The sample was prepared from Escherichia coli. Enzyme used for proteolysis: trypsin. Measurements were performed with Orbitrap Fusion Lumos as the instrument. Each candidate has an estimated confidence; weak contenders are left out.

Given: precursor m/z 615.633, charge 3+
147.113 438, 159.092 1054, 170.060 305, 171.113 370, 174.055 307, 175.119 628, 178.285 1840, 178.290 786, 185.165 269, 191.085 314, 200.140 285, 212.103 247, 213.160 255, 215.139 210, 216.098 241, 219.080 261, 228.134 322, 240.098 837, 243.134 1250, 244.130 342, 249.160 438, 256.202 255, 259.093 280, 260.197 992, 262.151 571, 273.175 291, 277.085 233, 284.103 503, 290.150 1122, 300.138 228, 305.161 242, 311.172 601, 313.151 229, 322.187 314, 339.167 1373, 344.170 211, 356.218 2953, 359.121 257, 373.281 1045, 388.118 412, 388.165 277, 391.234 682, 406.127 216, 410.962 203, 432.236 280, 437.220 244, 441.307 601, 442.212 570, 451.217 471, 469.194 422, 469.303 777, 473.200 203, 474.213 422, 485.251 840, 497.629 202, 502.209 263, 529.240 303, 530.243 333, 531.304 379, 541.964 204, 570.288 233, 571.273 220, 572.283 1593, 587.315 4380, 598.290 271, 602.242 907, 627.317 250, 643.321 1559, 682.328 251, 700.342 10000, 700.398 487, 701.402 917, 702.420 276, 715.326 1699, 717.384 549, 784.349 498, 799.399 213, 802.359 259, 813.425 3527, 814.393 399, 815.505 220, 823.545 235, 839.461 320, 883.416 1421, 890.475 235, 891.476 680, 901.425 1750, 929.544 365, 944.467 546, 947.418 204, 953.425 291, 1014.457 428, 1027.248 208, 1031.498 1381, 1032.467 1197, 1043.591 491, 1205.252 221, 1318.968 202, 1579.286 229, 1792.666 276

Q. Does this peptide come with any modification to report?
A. Modifications to report: none.

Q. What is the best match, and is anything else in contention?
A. DKNDEIVSMLGASYFR [very strong, 99%]

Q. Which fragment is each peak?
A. {"171.113": "internal LG", "175.119": "y1+", "185.165": "internal IV-CO", "191.085": "internal SM-CO", "213.160": "internal IV", "215.139": "internal EI-CO", "216.098": "internal GAS", "219.080": "internal SM", "243.134": "internal EI", "244.130": "b2+", "305.161": "y2-NH3+", "322.187": "y2+", "359.121": "internal NDE", "442.212": "b8-H2O++", "451.217": "b8++", "473.200": "b4+", "485.251": "y3+", "572.283": "y4+", "602.242": "b5+", "643.321": "y5+", "682.328": "y6-H2O+", "700.342": "y6+", "715.326": "b6+", "813.425": "y7+", "814.393": "b7+", "883.416": "b8-H2O+", "901.425": "b8+", "944.467": "y8+", "1014.457": "b9-H2O+", "1031.498": "y9+", "1032.467": "b9+"}